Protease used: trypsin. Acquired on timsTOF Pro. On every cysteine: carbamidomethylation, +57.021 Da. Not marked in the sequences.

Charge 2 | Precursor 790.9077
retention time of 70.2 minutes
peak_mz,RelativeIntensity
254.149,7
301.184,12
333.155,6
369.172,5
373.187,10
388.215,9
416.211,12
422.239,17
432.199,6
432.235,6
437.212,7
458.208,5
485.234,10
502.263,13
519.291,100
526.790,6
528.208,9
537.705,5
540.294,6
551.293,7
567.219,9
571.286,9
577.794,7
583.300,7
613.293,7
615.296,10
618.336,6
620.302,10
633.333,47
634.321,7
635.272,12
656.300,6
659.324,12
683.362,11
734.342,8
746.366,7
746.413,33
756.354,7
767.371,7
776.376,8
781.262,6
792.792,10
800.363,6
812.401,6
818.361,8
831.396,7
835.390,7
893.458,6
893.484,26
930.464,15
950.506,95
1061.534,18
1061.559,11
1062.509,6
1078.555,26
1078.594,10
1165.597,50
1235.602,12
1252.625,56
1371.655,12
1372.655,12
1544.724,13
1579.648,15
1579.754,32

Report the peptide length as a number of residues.
Number of residues: 15.

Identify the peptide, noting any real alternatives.
1) GSALSSQGFLNPFQK (0.99)

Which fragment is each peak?
422.239 → y3
519.291 → y4
633.333 → y5
746.413 → y6
893.484 → y7
950.506 → y8
1078.555 → y9
1165.597 → y10
583.300 → y10^2+
1252.625 → y11
683.362 → y12^2+
416.211 → b5
835.390 → b9
1062.509 → b11
502.263 → y4-17
1061.534 → y9-17
1235.602 → y11-17
485.234 → b6-18
613.293 → b7-18
818.361 → b9-17
930.464 → b10-18
388.215 → a5
333.155 → internal QGF
373.187 → internal PFQ

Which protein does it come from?
Zona pellucida sperm-binding protein 3 (A0A8C1GF53, Cyprinus carpio), residues 48 to 62.

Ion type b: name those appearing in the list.
b5, b9 and b11.

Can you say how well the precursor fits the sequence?
From the calculated m/z, 790.9070, an error of +0.9 ppm follows.